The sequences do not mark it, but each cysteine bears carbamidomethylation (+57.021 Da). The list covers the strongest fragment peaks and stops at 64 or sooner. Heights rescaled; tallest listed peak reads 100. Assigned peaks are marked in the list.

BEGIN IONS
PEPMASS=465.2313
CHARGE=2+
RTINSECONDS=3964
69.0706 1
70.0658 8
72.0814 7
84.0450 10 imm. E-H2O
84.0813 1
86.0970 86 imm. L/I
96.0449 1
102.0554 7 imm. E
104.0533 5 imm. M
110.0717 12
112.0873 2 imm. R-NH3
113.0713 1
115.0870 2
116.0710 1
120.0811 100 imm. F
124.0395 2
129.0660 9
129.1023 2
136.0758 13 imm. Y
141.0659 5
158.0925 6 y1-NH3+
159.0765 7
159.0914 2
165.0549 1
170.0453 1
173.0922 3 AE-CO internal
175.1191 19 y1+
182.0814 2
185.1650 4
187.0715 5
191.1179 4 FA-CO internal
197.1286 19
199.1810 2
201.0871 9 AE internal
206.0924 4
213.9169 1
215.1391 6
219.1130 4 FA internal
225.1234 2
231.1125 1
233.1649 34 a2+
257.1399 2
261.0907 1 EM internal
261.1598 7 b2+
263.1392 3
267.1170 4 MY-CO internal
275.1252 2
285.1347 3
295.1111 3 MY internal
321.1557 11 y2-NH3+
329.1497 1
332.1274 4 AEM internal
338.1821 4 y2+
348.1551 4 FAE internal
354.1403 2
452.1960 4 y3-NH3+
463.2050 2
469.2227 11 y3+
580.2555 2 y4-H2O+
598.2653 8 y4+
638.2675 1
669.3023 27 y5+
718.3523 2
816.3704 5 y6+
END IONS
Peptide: LFAEMYR (0.99)
Modified residues: none | Monoisotopic mass: 928.4477 Da | Precursor error: +0.4 ppm | Matched intensity: 76% | Stretches of unproven order: none

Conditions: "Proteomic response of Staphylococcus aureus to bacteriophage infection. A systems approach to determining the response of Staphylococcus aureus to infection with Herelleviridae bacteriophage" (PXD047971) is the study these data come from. Sample origin: Staphylococcus aureus. The sample: strain: SA191REV (sequence type 239); material: cells; medium: LB. Proteolysis: trypsin. These spectra were measured on Q Exactive HF.